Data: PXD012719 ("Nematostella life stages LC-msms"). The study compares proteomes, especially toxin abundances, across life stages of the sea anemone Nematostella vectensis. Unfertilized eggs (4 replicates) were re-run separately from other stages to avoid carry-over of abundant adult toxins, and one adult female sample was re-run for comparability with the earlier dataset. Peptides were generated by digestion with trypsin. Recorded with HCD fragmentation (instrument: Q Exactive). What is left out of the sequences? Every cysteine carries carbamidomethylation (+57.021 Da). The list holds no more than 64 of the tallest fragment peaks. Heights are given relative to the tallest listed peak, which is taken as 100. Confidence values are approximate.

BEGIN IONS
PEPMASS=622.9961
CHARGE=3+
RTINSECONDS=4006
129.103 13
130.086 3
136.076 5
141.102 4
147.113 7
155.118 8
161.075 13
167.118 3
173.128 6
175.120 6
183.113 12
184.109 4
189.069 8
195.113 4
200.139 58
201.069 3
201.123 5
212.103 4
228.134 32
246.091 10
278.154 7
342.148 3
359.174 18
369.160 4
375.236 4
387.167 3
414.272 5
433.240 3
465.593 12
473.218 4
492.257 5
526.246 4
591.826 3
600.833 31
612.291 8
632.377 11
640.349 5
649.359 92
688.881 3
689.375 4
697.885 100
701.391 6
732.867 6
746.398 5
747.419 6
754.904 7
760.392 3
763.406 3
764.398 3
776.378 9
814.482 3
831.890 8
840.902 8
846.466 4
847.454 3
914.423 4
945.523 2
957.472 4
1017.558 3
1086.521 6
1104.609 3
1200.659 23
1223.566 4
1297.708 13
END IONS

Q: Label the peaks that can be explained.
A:
175.120  y1
375.236  y3
632.377  y5
846.466  y7
1200.659  y11
600.833  y11 2+
1297.708  y12
649.359  y12 2+
697.885  y13 2+
754.904  y14 2+
228.134  b2
359.174  b3
473.218  b4
591.826  y11-H2O 2+
640.349  y12-H2O 2+
688.881  y13-H2O 2+
689.375  y13-NH3 2+
746.398  y14-NH3 2+
342.148  b3-NH3
200.139  a2
167.118  int. PP-CO
173.128  int. TV-CO
183.113  int. TV-H2O
184.109  int. NP-CO
195.113  int. PP
201.123  int. TV
212.103  int. NP
246.091  int. MN

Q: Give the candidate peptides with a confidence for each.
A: NLMNPPPGTVVDKEVTR (0.99)

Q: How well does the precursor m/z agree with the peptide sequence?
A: Error in ppm: -0.2 (calculated m/z 622.9963).